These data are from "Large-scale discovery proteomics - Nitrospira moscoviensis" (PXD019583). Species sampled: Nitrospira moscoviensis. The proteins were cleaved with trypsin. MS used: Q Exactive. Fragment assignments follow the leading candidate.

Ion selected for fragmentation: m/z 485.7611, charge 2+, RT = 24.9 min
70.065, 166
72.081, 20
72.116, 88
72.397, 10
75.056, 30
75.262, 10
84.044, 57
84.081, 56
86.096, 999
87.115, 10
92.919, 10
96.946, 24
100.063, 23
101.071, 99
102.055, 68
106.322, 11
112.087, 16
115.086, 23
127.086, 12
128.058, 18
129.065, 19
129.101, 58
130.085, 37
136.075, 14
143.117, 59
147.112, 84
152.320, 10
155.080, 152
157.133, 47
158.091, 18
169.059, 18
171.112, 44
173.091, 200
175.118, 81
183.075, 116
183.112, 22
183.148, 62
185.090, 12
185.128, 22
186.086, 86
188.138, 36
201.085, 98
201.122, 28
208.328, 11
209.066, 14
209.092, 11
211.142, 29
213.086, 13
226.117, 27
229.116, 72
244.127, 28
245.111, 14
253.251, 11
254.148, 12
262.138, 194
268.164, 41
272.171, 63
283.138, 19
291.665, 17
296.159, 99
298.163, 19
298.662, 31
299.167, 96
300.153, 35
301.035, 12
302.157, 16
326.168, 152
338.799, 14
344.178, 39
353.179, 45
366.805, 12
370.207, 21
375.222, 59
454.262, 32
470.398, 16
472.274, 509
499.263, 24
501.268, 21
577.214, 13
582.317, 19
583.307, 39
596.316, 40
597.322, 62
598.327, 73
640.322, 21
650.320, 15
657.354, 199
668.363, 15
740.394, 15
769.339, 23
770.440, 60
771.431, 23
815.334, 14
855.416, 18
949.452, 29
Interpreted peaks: 86.096 Imm-L/I, 472.274 y4, 173.091 a2, 657.354 y6, 262.138 y2, 70.065 Imm-P, 326.168 internal-PLD, 183.075 b2-18, 101.071 Imm-Q, 296.159 b3-18, 201.085 b2, 299.167 internal-LGQ, 186.086 internal-GQ, 147.112 y1, 229.116 internal-LD, 102.055 a1, 183.148 internal-PL-28, 770.440 y7, 143.117 internal-LG-28, 375.222 y3, 129.101 y1-18, 84.044 Imm-E-18, 84.081 Imm-K-17, 157.133 internal-AL-28, 353.179 b4-18, 171.112 internal-LG, 583.307 y5-17, 130.085 y1-17, 454.262 y4-18, 211.142 internal-PL, 201.122 internal-LD-28, 244.127 y2-18, 226.117 internal-QP, 185.128 internal-AL, 370.207 internal-ALGQ, 640.322 y6-17, 283.138 internal-GQP, 582.317 y5-18, 158.091 internal-GQ-28, 291.665 y5-18^2+, 245.111 y2-17
Peptide: EALGQPLDK (secure)
Error: -5.6 ppm
Explained intensity: 74%
Precursor neutral mass: 969.508 Da
Order not shown by the fragments: E1-A2, G4-Q5